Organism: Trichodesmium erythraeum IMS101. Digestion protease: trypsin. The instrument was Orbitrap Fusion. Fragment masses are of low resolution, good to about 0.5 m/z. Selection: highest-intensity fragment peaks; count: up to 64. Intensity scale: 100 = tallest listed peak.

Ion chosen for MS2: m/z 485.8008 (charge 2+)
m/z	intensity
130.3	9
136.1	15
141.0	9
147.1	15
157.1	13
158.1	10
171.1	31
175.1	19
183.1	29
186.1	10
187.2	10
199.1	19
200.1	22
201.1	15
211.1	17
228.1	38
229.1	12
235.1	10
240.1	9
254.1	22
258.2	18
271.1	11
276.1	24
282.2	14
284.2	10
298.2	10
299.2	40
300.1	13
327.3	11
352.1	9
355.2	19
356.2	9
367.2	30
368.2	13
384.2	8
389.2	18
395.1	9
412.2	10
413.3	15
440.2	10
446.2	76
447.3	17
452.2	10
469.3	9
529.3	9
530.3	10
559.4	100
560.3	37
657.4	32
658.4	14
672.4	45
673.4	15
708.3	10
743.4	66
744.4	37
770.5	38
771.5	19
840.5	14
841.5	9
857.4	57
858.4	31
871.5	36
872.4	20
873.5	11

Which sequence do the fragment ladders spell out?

Precursor at m/z 485.8008 and 2+, hence neutral mass 969.587 Da.

y ladder (C-terminus first), start = water + proton (19.018):
y1 147.1: +128.1 = K/Q
y2 276.1: +129.0 = E
y3 389.2: +113.1 = L/I
y4 446.2: +57.0 = G
y5 559.4: +113.2 = L/I
y6 672.4: +113.0 = L/I
y7 743.4: +71.0 = A
y8 857.4: +114.0 = N
Subtract the last y ion from the whole peptide (MH+): 113.2 = L/I

b series, read from the N-terminus, beginning at a proton (1.007):
b2 228.1: +227.1 = a gap that may be A + R, or K/Q + V, or L/I + N (this step gives no order)
b3 299.2: +71.1 = A
b4 412.2: +113.0 = L/I

Result: INALLGLEK, 969.586 Da (calculated). The steps do not tell L from I or K from Q, so the letters chosen there are not shown by the ladders.

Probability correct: 0.99
Annotation: y1+ at 147.1, a2+ at 200.1, b2-NH3+ at 211.1, b2+ at 228.1, y2-H2O+ at 258.2, a3+ at 271.1, y2+ at 276.1, b3-NH3+ at 282.2, b3+ at 299.2, a4+ at 384.2, y3+ at 389.2, b4+ at 412.2, y4+ at 446.2, y4+ isotope at 447.3, y5+ at 559.4, y5+ isotope at 560.3, y6+ at 672.4, y6+ isotope at 673.4, y7+ at 743.4, y7+ isotope at 744.4, y8+ at 857.4, y8+ isotope at 858.4